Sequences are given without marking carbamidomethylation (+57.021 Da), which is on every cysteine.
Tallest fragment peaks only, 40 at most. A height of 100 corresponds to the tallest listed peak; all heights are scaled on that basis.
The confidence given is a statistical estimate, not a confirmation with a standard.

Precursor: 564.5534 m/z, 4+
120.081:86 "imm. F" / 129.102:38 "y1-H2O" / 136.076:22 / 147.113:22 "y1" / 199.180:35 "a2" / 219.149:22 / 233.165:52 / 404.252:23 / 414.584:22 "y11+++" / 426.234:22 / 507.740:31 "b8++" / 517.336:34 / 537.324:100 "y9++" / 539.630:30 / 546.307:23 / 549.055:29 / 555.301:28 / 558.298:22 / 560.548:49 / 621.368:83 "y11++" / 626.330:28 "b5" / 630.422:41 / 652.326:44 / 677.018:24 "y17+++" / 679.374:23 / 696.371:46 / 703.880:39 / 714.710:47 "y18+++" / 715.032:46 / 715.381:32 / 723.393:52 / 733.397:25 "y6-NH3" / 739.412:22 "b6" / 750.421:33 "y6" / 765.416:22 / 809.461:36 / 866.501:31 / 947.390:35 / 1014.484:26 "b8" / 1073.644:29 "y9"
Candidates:
* IIDHFLCDPAPLLTLTCKK	90%
Molecular formula: C102H167N25O28S2
Calculated mass: 2254.1854 Da
Matched intensity: 45%
Bonds covered: 8 of 18
Observed mass: 2254.184 Da

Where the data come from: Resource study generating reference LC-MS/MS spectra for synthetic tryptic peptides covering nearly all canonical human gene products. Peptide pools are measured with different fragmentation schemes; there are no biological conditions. Experimental condition: run type: standard. Fragmentation | HCD. No biological sample was used; the peptides were synthesised.